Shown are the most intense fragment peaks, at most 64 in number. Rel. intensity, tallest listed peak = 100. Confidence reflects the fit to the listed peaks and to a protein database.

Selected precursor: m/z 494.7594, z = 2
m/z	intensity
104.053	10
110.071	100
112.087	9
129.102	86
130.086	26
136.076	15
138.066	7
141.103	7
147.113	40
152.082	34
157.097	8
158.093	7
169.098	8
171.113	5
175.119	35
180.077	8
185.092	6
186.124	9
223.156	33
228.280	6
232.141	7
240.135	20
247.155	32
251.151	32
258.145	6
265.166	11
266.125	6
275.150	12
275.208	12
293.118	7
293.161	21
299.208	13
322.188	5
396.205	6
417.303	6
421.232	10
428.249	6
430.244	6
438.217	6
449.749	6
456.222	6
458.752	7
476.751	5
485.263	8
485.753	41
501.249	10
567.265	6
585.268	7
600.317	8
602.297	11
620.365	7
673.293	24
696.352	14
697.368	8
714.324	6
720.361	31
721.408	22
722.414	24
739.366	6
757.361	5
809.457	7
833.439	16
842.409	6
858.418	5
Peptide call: [+42.0106]-HLYEEKK (prob. 0.80); or something else (prob. 0.20)
Peak annotations: 110.071 is imm(H) | 129.102 is y1-H2O | 485.753 is p-H2O²⁺ | 147.113 is y1 | 152.082 is a1 | 130.086 is y1-NH3 | 293.161 is b2 | 136.076 is imm(Y) | 696.352 is y5 | 275.150 is b2-H2O | 275.208 is y2 | 265.166 is a2 | 180.077 is b1 | 585.268 is b4 | 456.222 is b3 | 438.217 is b3-H2O | 258.145 is y4-H2O²⁺ | 842.409 is b6

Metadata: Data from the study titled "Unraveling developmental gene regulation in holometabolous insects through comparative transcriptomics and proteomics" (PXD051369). The sample under study is from Bombyx mori. The sample: material: whole animal; time: egg, freshly laid (white); stage: egg. The proteins had been digested by trypsin. How were the spectra acquired? On Orbitrap Exploris 480, using HCD.